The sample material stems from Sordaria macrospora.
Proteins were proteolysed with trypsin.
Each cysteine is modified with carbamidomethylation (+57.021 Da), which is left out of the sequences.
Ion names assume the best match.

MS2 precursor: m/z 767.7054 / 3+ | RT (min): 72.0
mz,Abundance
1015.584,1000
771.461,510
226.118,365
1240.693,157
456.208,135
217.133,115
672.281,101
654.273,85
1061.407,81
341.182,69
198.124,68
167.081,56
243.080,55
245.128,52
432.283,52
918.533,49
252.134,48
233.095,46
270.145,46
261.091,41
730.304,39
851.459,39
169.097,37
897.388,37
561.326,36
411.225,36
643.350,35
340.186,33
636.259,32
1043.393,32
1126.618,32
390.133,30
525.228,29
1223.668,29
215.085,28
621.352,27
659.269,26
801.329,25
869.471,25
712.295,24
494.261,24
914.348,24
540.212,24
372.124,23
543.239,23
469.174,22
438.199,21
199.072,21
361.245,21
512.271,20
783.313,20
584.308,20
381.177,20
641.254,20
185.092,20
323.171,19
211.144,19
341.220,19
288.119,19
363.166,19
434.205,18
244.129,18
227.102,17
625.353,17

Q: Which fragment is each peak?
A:
m/z 169.097: int(PA)
m/z 198.124: int(PQ-CO)
m/z 211.144: int(PL)
m/z 217.133: int(PF-CO)
m/z 226.118: int(PQ)
m/z 227.102: int(EP)
m/z 233.095: a2
m/z 243.080: b2-H2O
m/z 244.129: int(ATA)
m/z 245.128: int(PF)
m/z 252.134: int(PAT-H2O)
m/z 261.091: b2
m/z 270.145: int(PAT)
m/z 288.119: int(TAD)
m/z 323.171: int(PQP)
m/z 340.186: int(PLE)
m/z 341.182: int(PATA)
m/z 361.245: y3
m/z 372.124: b3-H2O
m/z 390.133: b3
m/z 411.225: int(PLEA)
m/z 432.283: y4
m/z 456.208: int(PATAD)
m/z 469.174: b4-H2O
m/z 512.271: int(PLEAT)
m/z 540.212: b5-H2O
m/z 543.239: int(PATADS)
m/z 561.326: y5
m/z 584.308: int(PFPLE)
m/z 625.353: int(PLEATL)
m/z 641.254: b6-H2O
m/z 659.269: b6
m/z 712.295: b7-H2O
m/z 730.304: b7
m/z 771.461: y7
m/z 914.348: b9-H2O
m/z 918.533: y8
m/z 1015.584: y9
m/z 1043.393: b10-H2O
m/z 1061.407: b10
m/z 1126.618: y10-NH3
m/z 1223.668: y11-NH3
m/z 1240.693: y11

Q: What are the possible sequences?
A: EMEPATADSEPQPFPLEATLK (secure, 99%)

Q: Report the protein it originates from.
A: Target of rapamycin complex subunit LST8 (SMACR_05602, A0A8S8ZIG7), residues 238 to 258.

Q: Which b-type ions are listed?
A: b2, b3, b6, b7 and b10.